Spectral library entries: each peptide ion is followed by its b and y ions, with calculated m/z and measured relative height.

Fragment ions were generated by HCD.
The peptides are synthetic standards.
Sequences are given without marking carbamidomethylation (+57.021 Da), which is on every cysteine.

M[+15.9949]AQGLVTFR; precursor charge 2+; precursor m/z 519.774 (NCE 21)
175.119, 77 <y1>;
219.080, 584 <b2>;
322.187, 130 <y2>;
347.138, 533 <b3>;
404.160, 74 <b4>;
410.737, 157 <y7++>;
423.235, 547 <y3>;
446.256, 9 <y8++>;
517.244, 254 <b5>;
522.303, 565 <y4>;
616.312, 172 <b6>;
635.388, 142 <y5>;
692.409, 1000 <y6>;
717.360, 43 <b7>;
820.468, 711 <y7>;
864.428, 20 <b8>;
891.505, 122 <y8>

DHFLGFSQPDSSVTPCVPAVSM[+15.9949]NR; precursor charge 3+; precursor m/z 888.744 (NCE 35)
175.119, 158 <y1>;
253.093, 159 <b2>;
289.162, 17 <y2>;
395.697, 55 <y7++>;
400.162, 143 <b3>;
513.246, 49 <b4>;
523.229, 34 <y4>;
570.267, 61 <b5>;
573.773, 38 <y10++>;
622.298, 40 <y5>;
693.335, 39 <y6>;
717.336, 96 <b6>;
717.347, 96 <y13++>;
790.388, 373 <y7>;
804.367, 47 <b7>;
889.456, 1000 <y8>;
932.426, 134 <b8>;
1049.487, 23 <y9>;
1146.539, 138 <y10>

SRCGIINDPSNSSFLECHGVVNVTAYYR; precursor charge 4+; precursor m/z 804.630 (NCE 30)
175.119, 224 <y1>;
244.140, 65 <b2>;
338.182, 92 <y2>;
458.719, 131 <b8++>;
461.193, 92 <b4>;
501.246, 97 <y3>;
572.283, 200 <y4>;
574.277, 568 <b5>;
639.833, 124 <y11++>;
673.330, 338 <y5>;
687.361, 403 <b6>;
719.848, 110 <y12++>;
767.364, 93 <y20+++>;
772.399, 134 <y6>;
784.370, 123 <y13++>;
801.404, 285 <b7>;
840.912, 152 <y14++>;
886.442, 323 <y7>;
914.446, 229 <y15++>;
916.431, 1000 <b8>;
957.962, 218 <y16++>;
985.510, 359 <y8>;
1001.478, 163 <y17++>;
1058.500, 213 <y18++>;
1084.579, 140 <y9>;
1102.016, 158 <y19++>;
1141.600, 345 <y10>;
1150.542, 217 <y20++>;
1278.659, 189 <y11>;
1438.690, 106 <y12>;
1567.732, 54 <y13>

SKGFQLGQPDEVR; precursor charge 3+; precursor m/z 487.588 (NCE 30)
175.119, 80 <y1>;
216.134, 48 <b2>;
273.156, 8 <b3>;
274.187, 131 <y2>;
274.645, 39 <b5++>;
308.158, 359 <y5++>;
331.187, 18 <b6++>;
359.698, 22 <b7++>;
403.230, 143 <y3>;
420.224, 26 <b4>;
423.727, 7 <b8++>;
518.257, 150 <y4>;
548.283, 135 <b5>;
615.310, 1000 <y5>;
623.315, 3 <y11++>;
661.367, 88 <b6>;
718.388, 88 <b7>;
743.368, 40 <y6>;
800.390, 71 <y7>;
846.447, 39 <b8>;
913.474, 9 <y8>

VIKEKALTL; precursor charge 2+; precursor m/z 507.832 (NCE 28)
132.102, 93 <y1>;
213.160, 289 <b2>;
233.150, 293 <y2>;
335.218, 3 <b6++>;
341.255, 16 <b3>;
346.234, 12 <y3>;
391.760, 22 <b7++>;
401.755, 689 <y7++>;
417.271, 6 <y4>;
442.284, 149 <b8++>;
458.297, 328 <y8++>;
470.297, 40 <b4>;
545.366, 84 <y5>;
598.392, 26 <b5>;
669.429, 40 <b6>;
674.408, 283 <y6>;
782.513, 145 <b7>;
802.503, 1000 <y7>;
883.561, 51 <b8>;
915.587, 75 <y8>

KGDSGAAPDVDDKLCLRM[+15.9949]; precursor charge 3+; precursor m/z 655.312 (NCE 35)
166.053, 399 <y1>;
186.124, 105 <b2>;
223.106, 15 <b5++>;
294.143, 24 <b7++>;
298.138, 20 <y4++>;
301.151, 235 <b3>;
322.154, 115 <y2>;
354.680, 14 <y5++>;
400.183, 19 <b9++>;
418.728, 210 <y6++>;
435.238, 186 <y3>;
445.204, 76 <b5>;
476.241, 252 <y7++>;
516.241, 333 <b6>;
533.755, 126 <y8++>;
583.289, 188 <y9++>;
587.278, 1000 <b7>;
595.269, 626 <y4>;
640.802, 24 <y10++>;
684.331, 29 <b8>;
685.333, 82 <b14++>;
689.329, 321 <y11++>;
708.353, 591 <y5>;
724.847, 104 <y12++>;
788.877, 35 <y14++>;
799.358, 604 <b9>;
832.393, 41 <y15++>;
836.448, 141 <y6>;
898.427, 91 <b10>;
918.417, 56 <y17++>;
951.475, 98 <y7>;
1013.453, 133 <b11>;
1066.502, 119 <y8>;
1128.480, 98 <b12>;
1165.570, 29 <y9>;
1377.650, 36 <y11>

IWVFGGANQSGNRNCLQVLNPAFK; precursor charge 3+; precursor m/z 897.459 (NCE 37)
147.113, 109 <y1>;
183.113, 24 <y3++>;
294.181, 353 <y2>;
300.171, 1000 <b2>;
365.218, 82 <y3>;
399.239, 97 <b3>;
462.271, 719 <y4>;
576.314, 126 <y5>;
603.329, 7 <b5>;
689.398, 58 <y6>;
815.928, 13 <y14++>;
923.473, 14 <y16++>;
980.495, 16 <y17++>;
1001.489, 11 <b18++>;
1016.013, 12 <y18++>;
1044.524, 20 <y19++>;
1073.035, 44 <y20++>;
1146.569, 50 <y21++>;
1196.103, 23 <y22++>

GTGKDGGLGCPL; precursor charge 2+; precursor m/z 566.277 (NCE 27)
132.102, 2 <y1>;
159.076, 15 <b2>;
229.155, 1000 <y2>;
344.193, 3 <b4>;
372.188, 7 <b9++>;
389.185, 39 <y3>;
446.207, 8 <y4>;
452.203, 13 <b10++>;
459.220, 12 <b5>;
487.242, 10 <y10++>;
500.729, 8 <b11++>;
516.241, 9 <b6>;
573.263, 12 <b7>;
673.334, 3 <y7>;
686.347, 58 <b8>;
743.368, 56 <b9>;
788.361, 4 <y8>;
903.399, 511 <b10>;
916.456, 5 <y9>;
973.477, 37 <y10>

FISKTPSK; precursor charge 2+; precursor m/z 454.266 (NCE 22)
147.113, 51 <y1>;
234.145, 6 <y2>;
261.160, 231 <b2>;
324.190, 44 <y6++>;
331.198, 72 <y3>;
348.192, 12 <b3>;
380.732, 70 <y7++>;
432.245, 75 <y4>;
560.340, 43 <y5>;
577.334, 27 <b5>;
647.372, 1000 <y6>;
760.456, 77 <y7>

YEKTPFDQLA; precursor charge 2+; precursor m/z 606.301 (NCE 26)
203.139, 427 <y2>;
293.113, 424 <b2>;
331.198, 43 <y3>;
383.692, 8 <b6++>;
421.208, 92 <b3>;
441.206, 125 <b7++>;
446.225, 21 <y4>;
505.235, 685 <b8++>;
522.256, 294 <b4>;
561.777, 287 <b9++>;
593.293, 15 <y5>;
619.309, 22 <b5>;
690.346, 243 <y6>;
766.377, 135 <b6>;
791.393, 93 <y7>;
881.404, 221 <b7>;
919.488, 422 <y8>;
1009.463, 1000 <b8>;
1048.531, 95 <y9>

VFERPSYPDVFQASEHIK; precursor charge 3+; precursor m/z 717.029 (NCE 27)
147.113, 90 <y1>;
247.144, 55 <b2>;
260.197, 45 <y2>;
342.687, 10 <y6++>;
397.256, 40 <y3>;
406.717, 37 <y7++>;
440.222, 22 <b7++>;
480.251, 102 <y8++>;
488.748, 10 <b8++>;
526.298, 25 <y4>;
529.785, 31 <y9++>;
532.288, 22 <b4>;
546.261, 151 <b9++>;
595.796, 118 <b10++>;
613.330, 133 <y5>;
635.825, 88 <y11++>;
669.330, 45 <b11++>;
684.367, 302 <y6>;
716.373, 36 <b6>;
717.357, 1000 <y12++>;
733.359, 20 <b12++>;
768.878, 21 <b13++>;
812.426, 257 <y7>;
879.436, 247 <b7>;
887.450, 15 <y15++>;
945.444, 48 <b16++>;
951.971, 27 <y16++>;
959.495, 228 <y8>;
976.489, 14 <b8>;
1001.987, 34 <b17++>;
1025.505, 63 <y17++>;
1058.563, 34 <y9>;
1091.516, 295 <b9>;
1173.590, 38 <y10>;
1190.584, 198 <b10>;
1270.643, 15 <y11>;
1337.652, 75 <b11>

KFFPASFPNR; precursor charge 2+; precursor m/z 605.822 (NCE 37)
175.119, 119 <y1>;
276.171, 52 <b2>;
386.215, 86 <y3>;
394.706, 109 <y7++>;
423.239, 86 <b3>;
468.240, 18 <y8++>;
533.283, 55 <y4>;
620.315, 130 <y5>;
691.352, 157 <y6>;
788.405, 1000 <y7>;
935.473, 388 <y8>;
1082.542, 222 <y9>